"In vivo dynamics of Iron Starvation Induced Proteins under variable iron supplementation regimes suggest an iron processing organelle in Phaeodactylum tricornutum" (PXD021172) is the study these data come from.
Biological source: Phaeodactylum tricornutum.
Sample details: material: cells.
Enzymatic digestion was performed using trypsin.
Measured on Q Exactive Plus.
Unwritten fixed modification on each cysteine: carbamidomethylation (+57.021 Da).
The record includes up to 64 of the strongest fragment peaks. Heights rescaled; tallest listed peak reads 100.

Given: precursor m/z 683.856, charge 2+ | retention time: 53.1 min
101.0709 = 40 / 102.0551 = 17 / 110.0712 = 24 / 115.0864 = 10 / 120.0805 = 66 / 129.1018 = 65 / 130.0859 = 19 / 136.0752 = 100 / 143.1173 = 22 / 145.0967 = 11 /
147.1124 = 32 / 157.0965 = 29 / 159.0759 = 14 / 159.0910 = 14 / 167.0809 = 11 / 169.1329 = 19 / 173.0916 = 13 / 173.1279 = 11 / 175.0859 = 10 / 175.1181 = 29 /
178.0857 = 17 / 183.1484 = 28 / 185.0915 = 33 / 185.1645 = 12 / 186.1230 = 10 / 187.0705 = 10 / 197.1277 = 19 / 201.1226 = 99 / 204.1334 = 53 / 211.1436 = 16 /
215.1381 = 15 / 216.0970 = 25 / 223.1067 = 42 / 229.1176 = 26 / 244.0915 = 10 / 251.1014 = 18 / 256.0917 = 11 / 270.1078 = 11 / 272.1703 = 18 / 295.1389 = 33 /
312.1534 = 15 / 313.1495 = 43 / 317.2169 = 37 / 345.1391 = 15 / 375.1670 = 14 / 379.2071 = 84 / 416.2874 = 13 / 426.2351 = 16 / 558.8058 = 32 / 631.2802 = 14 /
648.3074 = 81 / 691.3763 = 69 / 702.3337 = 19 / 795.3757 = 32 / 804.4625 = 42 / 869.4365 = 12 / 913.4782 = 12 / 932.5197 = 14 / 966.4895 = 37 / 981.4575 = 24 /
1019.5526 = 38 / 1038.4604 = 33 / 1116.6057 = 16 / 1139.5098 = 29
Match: YSPSQIGSMVLGK 99%
Modifications: none | Formula: C60H99N15O19S | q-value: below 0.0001 | Protein match: Heat shock protein 70 (PTTT1_LOCUS3339, A0A8J9X113) | Organism: Phaeodactylum tricornutum | Measured neutral mass: 1365.697 Da | Residues whose order the peaks leave open: Y1-S2, G7-M9
Explained peaks: imm(Q) at 101.07; y_1-H2O at 129.10; y_1-NH3 at 130.09; imm(Y) at 136.08; y_1 at 147.11; y_2-H2O at 186.12; y_2 at 204.13; a_2 at 223.11; b_2 at 251.10; int. PSQ-H2O at 295.14; int. PSQ at 313.15; y_3 at 317.22; int. GSMV at 375.17; y_4 at 416.29; int. PSQI at 426.24; y_11++ at 558.81; y_7 at 691.38; y_8 at 804.46; y_9 at 932.52; y_10 at 1019.55; y_11 at 1116.61